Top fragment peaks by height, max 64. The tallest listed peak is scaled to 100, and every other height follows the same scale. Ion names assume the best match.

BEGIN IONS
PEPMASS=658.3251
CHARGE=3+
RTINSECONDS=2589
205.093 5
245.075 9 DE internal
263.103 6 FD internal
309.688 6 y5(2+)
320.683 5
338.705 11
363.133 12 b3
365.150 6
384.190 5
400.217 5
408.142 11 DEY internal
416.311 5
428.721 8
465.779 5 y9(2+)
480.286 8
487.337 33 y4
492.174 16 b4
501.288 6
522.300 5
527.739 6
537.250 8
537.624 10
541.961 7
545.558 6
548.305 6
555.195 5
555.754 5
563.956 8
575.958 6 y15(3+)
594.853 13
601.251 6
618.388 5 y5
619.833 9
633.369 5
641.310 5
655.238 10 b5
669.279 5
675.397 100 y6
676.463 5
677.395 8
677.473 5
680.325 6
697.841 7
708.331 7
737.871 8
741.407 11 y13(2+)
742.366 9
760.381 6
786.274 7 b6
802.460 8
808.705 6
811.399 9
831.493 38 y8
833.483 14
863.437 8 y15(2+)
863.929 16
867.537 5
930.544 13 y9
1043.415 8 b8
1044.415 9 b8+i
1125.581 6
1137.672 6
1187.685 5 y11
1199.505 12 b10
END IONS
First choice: (+43.01)-GFDEYMKEVGVGMALRK
How sure: fairly high
PTMs: carbamylation on the N-terminus
Theoretical neutral mass: 1971.9547 Da
Precursor error: -0.6 ppm
Intensity explained: 52%
Bond coverage: 11 of 16
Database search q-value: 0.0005
Measured neutral mass: 1971.953 Da
Residues the ladder does not order: G1-F2, K7-E8, A14-K17

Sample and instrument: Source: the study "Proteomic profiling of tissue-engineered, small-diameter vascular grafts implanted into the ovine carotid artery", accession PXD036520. The sample analysed here came from Ovis aries. Enzymatic digestion was performed using trypsin. Instrument = timsTOF Pro.